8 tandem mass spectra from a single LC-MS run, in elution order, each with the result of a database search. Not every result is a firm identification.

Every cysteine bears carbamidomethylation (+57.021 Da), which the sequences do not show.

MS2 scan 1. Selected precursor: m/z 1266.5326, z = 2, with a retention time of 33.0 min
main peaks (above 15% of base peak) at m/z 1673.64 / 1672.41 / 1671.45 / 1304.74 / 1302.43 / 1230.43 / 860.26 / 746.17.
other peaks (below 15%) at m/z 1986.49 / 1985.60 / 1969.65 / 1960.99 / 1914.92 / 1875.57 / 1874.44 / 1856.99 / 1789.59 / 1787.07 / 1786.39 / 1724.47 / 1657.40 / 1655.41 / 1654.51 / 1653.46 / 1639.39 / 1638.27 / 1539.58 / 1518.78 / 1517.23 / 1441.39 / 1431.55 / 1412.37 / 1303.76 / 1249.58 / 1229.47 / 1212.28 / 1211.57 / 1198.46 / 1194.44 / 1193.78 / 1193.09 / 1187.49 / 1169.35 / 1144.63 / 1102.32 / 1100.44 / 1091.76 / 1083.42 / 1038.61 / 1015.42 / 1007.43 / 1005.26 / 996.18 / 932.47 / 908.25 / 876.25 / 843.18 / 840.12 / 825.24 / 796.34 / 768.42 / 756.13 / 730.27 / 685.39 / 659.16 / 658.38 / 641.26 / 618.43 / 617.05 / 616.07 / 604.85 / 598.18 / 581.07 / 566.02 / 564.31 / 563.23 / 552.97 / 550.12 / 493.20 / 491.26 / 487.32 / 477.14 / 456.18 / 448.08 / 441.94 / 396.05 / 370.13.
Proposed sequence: DEPTQSSDPGSQ(deam)PNSEEQAGGEER
Estimated confidence: 0.60
Could also be: DEPTQSSDPGSQPN(deam)SEEQAGGEER, probability 0.20; DEPTQSSDPGSQPNSEEQAGGEER at M+1, probability 0.10; none of these, probability 0.10
Peak annotations for the first candidate: 746.17: y7, 1302.43: y12, 1431.55: y13, 1518.78: y14, 1672.41: y16, 1144.63: y22^2, 860.26: b8, 1230.43: b12, 1441.39: b14, 1657.40: b16, 1786.39: b17, 1985.60: b19, 1187.49: y11-H2O, 1654.51: y16-H2O, 552.97: b5-H2O, 641.26: b6-NH3, 843.18: b8-NH3, 996.18: b10-H2O, 1083.42: b11-H2O, 1212.28: b12-H2O, 1655.41: y16-H2O 13C, 1986.49: b19 13C

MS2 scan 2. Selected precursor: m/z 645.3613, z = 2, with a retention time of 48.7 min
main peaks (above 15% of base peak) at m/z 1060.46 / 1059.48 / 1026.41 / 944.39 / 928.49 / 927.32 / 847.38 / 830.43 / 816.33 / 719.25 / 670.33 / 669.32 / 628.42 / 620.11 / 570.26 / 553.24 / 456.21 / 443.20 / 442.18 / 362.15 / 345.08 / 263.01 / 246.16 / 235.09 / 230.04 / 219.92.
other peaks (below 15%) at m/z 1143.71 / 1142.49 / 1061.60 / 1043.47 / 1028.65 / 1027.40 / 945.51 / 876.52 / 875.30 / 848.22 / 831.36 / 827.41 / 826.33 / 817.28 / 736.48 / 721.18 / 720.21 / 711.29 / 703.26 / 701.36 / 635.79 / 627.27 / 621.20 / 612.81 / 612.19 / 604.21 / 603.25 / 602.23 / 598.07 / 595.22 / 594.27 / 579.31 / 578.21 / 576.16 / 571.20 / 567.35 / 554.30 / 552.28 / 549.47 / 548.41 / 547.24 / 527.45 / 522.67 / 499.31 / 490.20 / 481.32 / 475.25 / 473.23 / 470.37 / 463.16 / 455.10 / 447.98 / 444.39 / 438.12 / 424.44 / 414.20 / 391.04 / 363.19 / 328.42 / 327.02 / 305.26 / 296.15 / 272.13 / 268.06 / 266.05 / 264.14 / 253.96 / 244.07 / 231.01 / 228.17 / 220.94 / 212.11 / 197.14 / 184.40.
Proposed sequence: TKDQFVQ(deam)PVVK
Estimated confidence: 0.40
Could also be: TKDQ(deam)FVQPVVK, probability 0.05; none of these, probability 0.55
These differ only in where the modification sits.
Peak annotations for the first candidate: 246.16: y2, 442.18: y4, 571.20: y5, 670.33: y6, 1060.46: y9, 230.04: b2, 620.11: b5, 719.25: b6, 228.17: y2-H2O, 1043.47: y9-NH3, 212.11: b2-H2O, 455.10: b4-H2O, 456.21: b4-NH3, 602.23: b5-H2O, 603.25: b5-NH3, 701.36: b6-H2O, 927.32: b8-H2O, 1026.41: b9-H2O, 345.08: b3 or y3, 473.23: b4 or y8^2, 443.20: y4 13C, 604.21: b5-NH3 13C, 621.20: b5 13C, 720.21: b6 13C, 928.49: b8-H2O 13C, 1061.60: y9 13C

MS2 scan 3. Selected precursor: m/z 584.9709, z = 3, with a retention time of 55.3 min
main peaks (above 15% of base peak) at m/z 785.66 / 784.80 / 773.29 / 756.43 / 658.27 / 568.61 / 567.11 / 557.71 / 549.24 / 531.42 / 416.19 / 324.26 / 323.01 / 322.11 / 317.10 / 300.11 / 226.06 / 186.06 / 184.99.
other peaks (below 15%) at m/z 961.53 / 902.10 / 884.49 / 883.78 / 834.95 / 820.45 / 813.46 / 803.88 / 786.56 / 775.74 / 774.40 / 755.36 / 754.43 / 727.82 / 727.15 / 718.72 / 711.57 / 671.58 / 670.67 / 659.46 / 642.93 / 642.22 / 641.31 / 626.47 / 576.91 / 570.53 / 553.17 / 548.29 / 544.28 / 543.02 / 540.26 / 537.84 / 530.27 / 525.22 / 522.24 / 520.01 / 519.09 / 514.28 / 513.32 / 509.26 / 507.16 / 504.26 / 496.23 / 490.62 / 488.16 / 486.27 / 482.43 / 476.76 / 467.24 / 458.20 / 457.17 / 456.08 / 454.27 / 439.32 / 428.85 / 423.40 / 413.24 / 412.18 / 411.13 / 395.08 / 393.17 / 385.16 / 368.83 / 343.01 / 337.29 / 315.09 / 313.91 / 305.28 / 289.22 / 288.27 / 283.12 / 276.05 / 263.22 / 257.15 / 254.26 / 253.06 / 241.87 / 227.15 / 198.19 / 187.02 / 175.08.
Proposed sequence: LADLRGQN(-nh3)EDQNVGIK
Estimated confidence: 0.70
Could also be: LADLRGQ(-nh3)NEDQNVGIK, probability 0.05; none of these, probability 0.25
These differ only in where the modification sits.
Peak annotations for the first candidate: 317.10: y3, 416.19: y4, 530.27: y5, 658.27: y6, 773.29: y7, 727.15: y13^2, 784.80: y14^2, 820.45: y15^2, 184.99: b2, 413.24: b4, 754.43: b7, 490.62: b9^2, 548.29: b10^2, 803.88: b15^2, 641.31: y6-NH3, 300.11: b3 or y3-NH3, 642.22: y6-NH3 13C, 659.46: y6 13C

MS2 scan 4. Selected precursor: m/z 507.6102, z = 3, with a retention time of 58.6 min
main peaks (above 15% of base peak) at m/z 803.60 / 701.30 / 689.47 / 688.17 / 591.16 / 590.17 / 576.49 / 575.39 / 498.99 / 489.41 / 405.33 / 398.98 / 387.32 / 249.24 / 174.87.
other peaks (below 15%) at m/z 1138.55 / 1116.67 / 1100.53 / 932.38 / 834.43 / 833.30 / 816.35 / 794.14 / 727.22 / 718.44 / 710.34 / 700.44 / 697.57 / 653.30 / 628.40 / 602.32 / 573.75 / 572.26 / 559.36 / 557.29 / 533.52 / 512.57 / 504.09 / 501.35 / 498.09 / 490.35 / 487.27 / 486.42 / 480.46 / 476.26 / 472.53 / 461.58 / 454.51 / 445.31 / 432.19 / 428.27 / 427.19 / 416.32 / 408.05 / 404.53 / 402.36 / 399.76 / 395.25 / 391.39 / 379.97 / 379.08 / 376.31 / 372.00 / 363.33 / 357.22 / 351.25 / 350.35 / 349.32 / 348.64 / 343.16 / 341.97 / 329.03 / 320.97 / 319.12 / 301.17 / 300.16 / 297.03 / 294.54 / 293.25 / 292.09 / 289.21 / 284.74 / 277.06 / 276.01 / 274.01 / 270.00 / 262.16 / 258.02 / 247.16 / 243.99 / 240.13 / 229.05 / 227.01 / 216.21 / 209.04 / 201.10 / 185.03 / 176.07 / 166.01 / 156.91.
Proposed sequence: KYIVALDQGTT(-h2o)SSR
Estimated confidence: 0.60
Could also be: KYIVALDQGT(-h2o)TSSR, probability 0.15; KYIVALDQGTTS(-h2o)SR, probability 0.05; KYIVALDQGTTSS(-h2o)R, probability 0.05
These differ only in where the modification sits.
Peak annotations for the first candidate: 262.16: y2, 349.32: y3, 432.19: y4, 590.17: y6, 718.44: y7, 833.30: y8, 1116.67: y11, 292.09: b2, 405.33: b3, 575.39: b5, 803.60: b7, 402.36: b7^2, 572.26: y6-H2O, 387.32: b3-H2O, 487.27: b4-NH3, 688.17: b6 or y13-H2O^2, 591.16: y6 13C, 834.43: y8 13C

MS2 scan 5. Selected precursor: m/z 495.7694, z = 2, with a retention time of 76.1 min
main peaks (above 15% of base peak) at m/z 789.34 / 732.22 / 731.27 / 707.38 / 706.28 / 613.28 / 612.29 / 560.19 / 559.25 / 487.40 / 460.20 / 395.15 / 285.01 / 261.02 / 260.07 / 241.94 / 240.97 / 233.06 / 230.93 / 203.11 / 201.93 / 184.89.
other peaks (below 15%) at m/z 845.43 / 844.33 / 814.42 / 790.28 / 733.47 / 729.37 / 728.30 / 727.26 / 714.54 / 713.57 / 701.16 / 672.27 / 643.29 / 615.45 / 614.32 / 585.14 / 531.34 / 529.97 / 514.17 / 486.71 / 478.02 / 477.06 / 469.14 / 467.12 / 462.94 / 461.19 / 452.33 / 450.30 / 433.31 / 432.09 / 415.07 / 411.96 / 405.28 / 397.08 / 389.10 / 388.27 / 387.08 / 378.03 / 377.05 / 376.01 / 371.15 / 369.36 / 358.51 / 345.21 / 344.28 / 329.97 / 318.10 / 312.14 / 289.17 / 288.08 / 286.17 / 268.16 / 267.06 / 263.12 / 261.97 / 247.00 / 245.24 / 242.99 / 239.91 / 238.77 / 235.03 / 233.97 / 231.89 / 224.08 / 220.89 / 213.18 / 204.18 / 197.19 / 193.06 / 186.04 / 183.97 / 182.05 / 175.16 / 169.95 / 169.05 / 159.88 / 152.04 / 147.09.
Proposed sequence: SNT(-h2o)FVAELK
Estimated confidence: 0.90
Could also be: nothing close
Cleavages seen: 7 of 8 | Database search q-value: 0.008
Peak annotations: 147.09: y1, 260.07: y2, 389.10: y3, 460.20: y4, 230.93: y4^2, 559.25: y5, 706.28: y6, 789.34: y7, 395.15: y7^2, 201.93: b2, 285.01: b3, 432.09: b4, 731.27: b7, 844.33: b8, 371.15: y3-H2O, 183.97: b2-H2O, 184.89: b2-NH3, 267.06: b3-H2O, 415.07: b4-NH3, 514.17: b5-NH3, 585.14: b6-NH3, 461.19: y4 13C, 560.19: y5 13C, 707.38: y6 13C, 732.22: b7 13C, 790.28: y7 13C, 845.43: b8 13C

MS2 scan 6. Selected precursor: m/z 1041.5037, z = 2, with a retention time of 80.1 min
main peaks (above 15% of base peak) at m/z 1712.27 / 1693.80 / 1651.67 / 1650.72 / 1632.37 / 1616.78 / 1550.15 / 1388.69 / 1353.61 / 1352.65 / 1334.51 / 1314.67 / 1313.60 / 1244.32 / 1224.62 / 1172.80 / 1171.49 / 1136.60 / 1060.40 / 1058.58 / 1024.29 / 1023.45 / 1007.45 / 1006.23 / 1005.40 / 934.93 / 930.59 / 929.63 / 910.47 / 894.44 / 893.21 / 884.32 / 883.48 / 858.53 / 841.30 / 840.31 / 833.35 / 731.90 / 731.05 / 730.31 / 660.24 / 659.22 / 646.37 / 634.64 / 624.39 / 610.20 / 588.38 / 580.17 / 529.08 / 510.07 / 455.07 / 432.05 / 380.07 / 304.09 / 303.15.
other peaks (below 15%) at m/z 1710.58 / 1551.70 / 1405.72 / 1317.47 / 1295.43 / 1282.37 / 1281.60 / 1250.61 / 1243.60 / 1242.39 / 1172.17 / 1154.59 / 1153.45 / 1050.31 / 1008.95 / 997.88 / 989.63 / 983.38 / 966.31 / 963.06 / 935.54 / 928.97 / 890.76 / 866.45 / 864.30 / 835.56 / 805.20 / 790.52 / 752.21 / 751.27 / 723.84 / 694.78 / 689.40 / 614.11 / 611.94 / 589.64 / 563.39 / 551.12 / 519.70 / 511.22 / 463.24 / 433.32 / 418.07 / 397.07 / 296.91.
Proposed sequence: AATAGN(-nh3)GNEAAIEAQAAGVEQR
Estimated confidence: 0.35
Could also be: AATAGNGN(-nh3)EAAIEAQAAGVEQR, probability 0.35; none of these, probability 0.30
These differ only in where the modification sits.
Peak annotations for the first candidate: 303.15: y2, 432.05: y3, 588.38: y5, 659.22: y6, 730.31: y7, 858.53: y8, 929.63: y9, 1058.58: y10, 1171.49: y11, 1242.39: y12, 1313.60: y13, 1710.58: y17, 884.32: y18^2, 1006.23: y21^2, 840.31: b10, 1024.29: b12, 1153.45: b13, 1352.65: b15, 1551.70: b18, 1650.72: b19, 841.30: y8-NH3, 1154.59: y11-NH3, 296.91: b4-H2O, 751.27: b9-H2O, 893.21: b11-H2O, 1334.51: b15-H2O, 1224.62: b14 or y12-H2O, 660.24: y6 13C, 930.59: y9 13C, 1314.67: y13 13C, 1651.67: b19 13C

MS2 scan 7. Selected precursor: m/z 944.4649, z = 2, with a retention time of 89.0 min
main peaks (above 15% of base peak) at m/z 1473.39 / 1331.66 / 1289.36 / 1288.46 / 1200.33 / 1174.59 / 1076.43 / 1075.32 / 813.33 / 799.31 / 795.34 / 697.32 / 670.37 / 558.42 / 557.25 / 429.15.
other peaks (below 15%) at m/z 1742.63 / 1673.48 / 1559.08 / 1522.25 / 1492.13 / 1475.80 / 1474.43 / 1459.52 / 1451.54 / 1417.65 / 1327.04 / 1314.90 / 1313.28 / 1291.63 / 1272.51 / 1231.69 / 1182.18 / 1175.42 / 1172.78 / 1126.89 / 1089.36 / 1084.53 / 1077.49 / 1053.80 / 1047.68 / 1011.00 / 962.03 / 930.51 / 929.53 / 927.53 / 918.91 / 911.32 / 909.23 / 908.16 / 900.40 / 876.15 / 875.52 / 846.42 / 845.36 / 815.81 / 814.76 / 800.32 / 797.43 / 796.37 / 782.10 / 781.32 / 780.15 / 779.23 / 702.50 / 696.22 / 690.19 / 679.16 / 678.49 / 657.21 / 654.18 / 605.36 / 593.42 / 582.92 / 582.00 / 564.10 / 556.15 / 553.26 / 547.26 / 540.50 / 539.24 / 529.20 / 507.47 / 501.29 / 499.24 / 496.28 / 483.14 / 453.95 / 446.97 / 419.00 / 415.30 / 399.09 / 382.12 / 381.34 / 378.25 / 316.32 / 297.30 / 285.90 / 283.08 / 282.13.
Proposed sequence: TLAEGQNVEFEIQD(-h2o)GQK
Estimated confidence: 0.85
Could also be: none of these, probability 0.15
Cleavages seen: 10 of 16 | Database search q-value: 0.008
Peak annotations: 429.15: y4, 557.25: y5, 670.37: y6, 799.31: y7, 1075.32: y9, 1174.59: y10, 1288.46: y11, 1473.39: y13, 1673.48: y15, 285.90: b3, 415.30: b4, 813.33: b8, 1089.36: b10, 1331.66: b12, 1459.52: b13, 539.24: y5-H2O, 696.22: b7-H2O, 697.32: b7-NH3, 795.34: b8-H2O, 1200.33: b11-H2O, 558.42: y5 13C, 800.32: y7 13C, 1076.43: y9 13C, 1175.42: y10 13C, 1474.43: y13 13C

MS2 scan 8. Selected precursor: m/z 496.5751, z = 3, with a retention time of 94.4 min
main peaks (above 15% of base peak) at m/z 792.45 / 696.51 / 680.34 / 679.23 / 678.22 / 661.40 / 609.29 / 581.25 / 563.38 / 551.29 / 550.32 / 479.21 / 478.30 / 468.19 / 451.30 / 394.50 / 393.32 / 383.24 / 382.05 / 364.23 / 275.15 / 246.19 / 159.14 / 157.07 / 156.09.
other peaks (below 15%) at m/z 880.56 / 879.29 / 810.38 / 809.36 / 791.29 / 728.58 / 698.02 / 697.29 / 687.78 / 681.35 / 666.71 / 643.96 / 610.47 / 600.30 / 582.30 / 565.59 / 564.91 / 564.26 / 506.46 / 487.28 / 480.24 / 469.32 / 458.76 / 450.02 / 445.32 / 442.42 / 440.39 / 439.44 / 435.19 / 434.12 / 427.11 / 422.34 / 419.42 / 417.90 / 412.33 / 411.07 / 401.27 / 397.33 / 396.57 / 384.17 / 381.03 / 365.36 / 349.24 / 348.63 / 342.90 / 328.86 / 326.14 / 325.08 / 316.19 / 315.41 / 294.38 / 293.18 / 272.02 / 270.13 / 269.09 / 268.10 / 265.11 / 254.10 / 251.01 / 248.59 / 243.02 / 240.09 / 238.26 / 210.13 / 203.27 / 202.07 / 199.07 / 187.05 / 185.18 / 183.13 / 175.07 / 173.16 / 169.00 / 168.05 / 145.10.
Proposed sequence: QGVD(-h2o)LNSIEWAHH
Estimated confidence: 0.85
Could also be: none of these, probability 0.15
Cleavages seen: 7 of 12 | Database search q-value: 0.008
Peak annotations: 156.09: y1, 293.18: y2, 364.23: y3, 550.32: y4, 679.23: y5, 792.45: y6, 609.29: b6, 696.51: b7, 348.63: b7^2, 809.36: b8, 275.15: y2-H2O, 478.30: b5-NH3, 159.14: imm(W), 365.36: y3 13C, 551.29: y4 13C, 610.47: b6 13C, 810.38: b8 13C

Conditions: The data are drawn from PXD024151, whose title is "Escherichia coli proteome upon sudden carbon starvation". The sample was sourced from Escherichia coli. Sample conditions: material: cells. The peptides come from proteins digested with trypsin. Instrument: LTQ Orbitrap Elite, CID. Fragment masses are of low resolution, good to about 0.5 m/z.